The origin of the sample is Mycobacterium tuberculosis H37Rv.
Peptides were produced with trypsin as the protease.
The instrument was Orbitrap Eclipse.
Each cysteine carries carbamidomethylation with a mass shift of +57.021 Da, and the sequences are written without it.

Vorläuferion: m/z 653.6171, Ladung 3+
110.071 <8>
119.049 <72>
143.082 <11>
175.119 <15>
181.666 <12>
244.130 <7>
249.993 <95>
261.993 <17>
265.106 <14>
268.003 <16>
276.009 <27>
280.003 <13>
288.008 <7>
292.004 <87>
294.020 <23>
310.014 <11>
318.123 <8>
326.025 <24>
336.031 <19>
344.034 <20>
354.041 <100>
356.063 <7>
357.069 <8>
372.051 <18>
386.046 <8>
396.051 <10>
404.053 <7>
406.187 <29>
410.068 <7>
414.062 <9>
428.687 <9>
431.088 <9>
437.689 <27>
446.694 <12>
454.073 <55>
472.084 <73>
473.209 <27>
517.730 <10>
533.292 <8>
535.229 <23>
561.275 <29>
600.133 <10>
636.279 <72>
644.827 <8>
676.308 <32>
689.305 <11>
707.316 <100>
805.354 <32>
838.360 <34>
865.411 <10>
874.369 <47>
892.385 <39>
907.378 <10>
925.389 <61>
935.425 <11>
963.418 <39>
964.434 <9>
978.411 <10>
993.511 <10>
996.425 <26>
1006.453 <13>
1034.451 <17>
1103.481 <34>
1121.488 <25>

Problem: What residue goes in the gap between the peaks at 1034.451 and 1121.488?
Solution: The residue matching the gap of 87.037 is serine (S), residue mass 87.032.

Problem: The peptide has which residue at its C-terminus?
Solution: R, arginine.

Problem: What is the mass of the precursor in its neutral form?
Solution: In daltons, 1957.829, from (m/z − 1.00728) × 3.

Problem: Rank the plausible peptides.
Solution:
  RFAADDESAASMATEACR (confident)

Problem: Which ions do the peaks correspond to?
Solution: 143.082 [internal AA] | 175.119 [y1] | 318.123 [y2-17] | 406.187 [y3] | 437.689 [b8-18(2+)] | 446.694 [b8(2+)] | 473.209 [b9-18(2+)] | 517.730 [b10(2+)] | 535.229 [y4] | 561.275 [b5] | 636.279 [y5] | 676.308 [b6] | 689.305 [y6-18] | 707.316 [y6] | 805.354 [b7] | 838.360 [y7] | 874.369 [b8-18] | 892.385 [b8] | 907.378 [y8-18] | 925.389 [y8] | 935.425 [a9] | 963.418 [b9] | 978.411 [y9-18] | 996.425 [y9] | 1034.451 [b10] | 1103.481 [b11-18] | 1121.488 [b11]

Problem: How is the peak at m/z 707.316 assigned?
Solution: The identity of the m/z 707.316 peak is y6: the last 6 residues (ATEACR), charge 1+.

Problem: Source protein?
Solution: Mycobacterial beta-ketoacyl-[acyl-carrier-protein] synthase III (fabH, P9WNG3), residues 53 to 70.

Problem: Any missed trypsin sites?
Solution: missed=1; after R1.

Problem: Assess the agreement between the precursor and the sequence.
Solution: Against the calculated m/z of 653.6159, the error is +1.9 ppm.